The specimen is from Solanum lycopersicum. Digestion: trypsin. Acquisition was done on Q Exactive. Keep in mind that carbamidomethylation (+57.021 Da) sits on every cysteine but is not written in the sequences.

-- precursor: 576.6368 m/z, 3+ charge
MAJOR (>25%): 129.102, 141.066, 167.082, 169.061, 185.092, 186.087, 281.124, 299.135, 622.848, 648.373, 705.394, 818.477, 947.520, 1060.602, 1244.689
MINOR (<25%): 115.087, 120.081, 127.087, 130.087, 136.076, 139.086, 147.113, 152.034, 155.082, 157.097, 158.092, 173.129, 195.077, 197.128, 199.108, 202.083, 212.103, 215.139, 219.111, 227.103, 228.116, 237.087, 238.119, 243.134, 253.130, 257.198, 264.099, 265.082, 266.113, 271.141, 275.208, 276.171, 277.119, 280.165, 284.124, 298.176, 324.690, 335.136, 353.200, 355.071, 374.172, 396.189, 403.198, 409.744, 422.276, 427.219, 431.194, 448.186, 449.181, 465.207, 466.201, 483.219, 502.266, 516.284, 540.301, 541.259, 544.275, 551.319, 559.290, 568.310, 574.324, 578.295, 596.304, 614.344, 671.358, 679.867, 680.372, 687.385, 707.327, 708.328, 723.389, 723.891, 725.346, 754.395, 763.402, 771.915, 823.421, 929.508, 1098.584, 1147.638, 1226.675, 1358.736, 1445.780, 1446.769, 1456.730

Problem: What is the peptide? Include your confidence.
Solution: ANPSNPSIELGPEFKK
Confidence: very high, 99%

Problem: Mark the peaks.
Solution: {"y(1)": 147.113, "y(2)": 275.208, "y(3)": 422.276, "y(4)": 551.319, "y(5)": 648.373, "y(5)++": 324.690, "y(6)": 705.394, "y(6)++": 353.200, "y(7)": 818.477, "y(7)++": 409.744, "y(8)": 947.520, "y(9)": 1060.602, "y(10)": 1147.638, "y(10)++": 574.324, "y(11)": 1244.689, "y(11)++": 622.848, "y(12)": 1358.736, "y(12)++": 679.867, "y(13)++": 723.389, "y(14)++": 771.915, "b(2)": 186.087, "y(1)-H2O": 129.102, "y(1)-NH3": 130.087, "y(2)-H2O": 257.198, "y(6)-H2O": 687.385, "y(8)-H2O": 929.508, "y(11)-H2O": 1226.675, "y(12)-NH3++": 671.358, "y(14)-NH3++": 763.402, "b(2)-NH3": 169.061, "b(3)-NH3": 266.113, "b(5)-H2O": 466.201, "a(2)": 158.092, "int GP-CO": 127.087, "int GP": 155.082, "int PS-CO": 157.097, "int PS-H2O": 167.082, "int PS": 185.092, "int PE-CO": 199.108, "int SN": 202.083, "int NP": 212.103, "int IE-CO": 215.139, "int PE": 227.103, "int IE": 243.134, "int FK": 276.171, "int EF": 277.119, "int PSI-H2O": 280.165, "int NPS-H2O": 281.124, "int GPE": 284.124, "int PSI": 298.176, "int NPS": 299.135, "int PEF": 374.172, "int PSNP": 396.189, "int PSIE": 427.219, "int GPEF": 431.194, "int PSNPS": 483.219, "int PEFK": 502.266, "int PSIEL": 540.301, "int PSNPSI": 596.304, "F immonium": 120.081, "y(12)++ M+1": 680.372, "y(13)++ M+1": 723.891}

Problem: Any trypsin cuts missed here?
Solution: Missed cleavages: 1; C-terminal to K15.